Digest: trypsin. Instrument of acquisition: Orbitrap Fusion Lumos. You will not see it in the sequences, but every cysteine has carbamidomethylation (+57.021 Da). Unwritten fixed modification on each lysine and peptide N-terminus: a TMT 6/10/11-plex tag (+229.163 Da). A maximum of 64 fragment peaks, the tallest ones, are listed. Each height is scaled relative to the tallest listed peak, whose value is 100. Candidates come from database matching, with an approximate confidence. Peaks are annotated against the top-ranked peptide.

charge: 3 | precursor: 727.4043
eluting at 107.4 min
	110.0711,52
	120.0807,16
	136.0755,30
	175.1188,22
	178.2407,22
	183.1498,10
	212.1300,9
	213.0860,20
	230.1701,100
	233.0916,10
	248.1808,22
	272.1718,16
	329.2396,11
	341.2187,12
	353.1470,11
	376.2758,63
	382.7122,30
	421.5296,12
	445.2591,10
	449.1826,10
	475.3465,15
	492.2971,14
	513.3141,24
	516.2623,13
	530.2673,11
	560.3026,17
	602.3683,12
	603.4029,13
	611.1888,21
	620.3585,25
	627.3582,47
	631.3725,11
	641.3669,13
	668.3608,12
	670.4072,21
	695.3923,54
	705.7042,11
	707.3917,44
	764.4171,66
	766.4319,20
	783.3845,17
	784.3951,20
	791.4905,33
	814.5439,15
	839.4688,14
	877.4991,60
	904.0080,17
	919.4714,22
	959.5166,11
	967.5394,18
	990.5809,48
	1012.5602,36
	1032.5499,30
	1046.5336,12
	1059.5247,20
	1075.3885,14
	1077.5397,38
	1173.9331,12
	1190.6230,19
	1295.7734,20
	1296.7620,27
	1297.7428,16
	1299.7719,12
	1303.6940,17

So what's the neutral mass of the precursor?
Result 2179.191 Da; calc: (m/z − 1.00728) × 3.

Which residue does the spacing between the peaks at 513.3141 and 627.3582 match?
The interval measures 114.0441 and matches asparagine (N), residue mass 114.0429.

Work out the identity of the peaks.
y1 +R 175.1188
y2 +P 272.1718
y4 +LQ 513.3141
y5 +N 627.3582
y6 +H 764.4171
y6 2+ 382.7122
y7 +I 877.4991
y8 +L 990.5809
y11 2+ +GTL 631.3725
b1 +V 329.2396
b2 +Y 492.2971
b3 +Q 620.3585
b4 +S 707.3917
b6 +PD 919.4714
b8 +GT 1077.5397
b9 +L 1190.6230
b8-H2O 1059.5247
internal-PD 213.0860
immonium H 110.0711
immonium Y 136.0755
tag ion 230.1701

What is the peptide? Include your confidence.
{"VYQSPDGTLLIHNLQPR": "very high"}